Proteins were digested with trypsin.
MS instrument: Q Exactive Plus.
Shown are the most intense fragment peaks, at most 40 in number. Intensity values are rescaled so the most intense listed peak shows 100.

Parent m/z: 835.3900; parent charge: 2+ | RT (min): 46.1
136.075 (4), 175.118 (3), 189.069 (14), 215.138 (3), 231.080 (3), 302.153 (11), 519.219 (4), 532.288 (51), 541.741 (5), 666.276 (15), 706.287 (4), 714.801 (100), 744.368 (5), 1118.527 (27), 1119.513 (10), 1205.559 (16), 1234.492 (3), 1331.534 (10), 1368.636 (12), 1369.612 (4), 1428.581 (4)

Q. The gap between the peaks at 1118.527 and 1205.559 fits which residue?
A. Gap 87.032: serine (S), residue mass 87.032.

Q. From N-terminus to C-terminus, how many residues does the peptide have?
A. 14 residues.

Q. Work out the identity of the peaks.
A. 175.118 is y1 | 532.288 is y4 | 744.368 is y6 | 1118.527 is y9 | 1205.559 is y10 | 189.069 is b2 | 302.153 is b3 | 136.075 is imm(Y)

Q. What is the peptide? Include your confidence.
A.
  GMIYSPNYPDPYPR [near certain, 99%]

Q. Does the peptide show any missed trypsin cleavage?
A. There are none.

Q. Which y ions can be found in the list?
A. y1, y4, y6, y9 and y10.

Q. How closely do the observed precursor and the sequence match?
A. By calculation the m/z is 835.3876, which means an error of +2.9 ppm.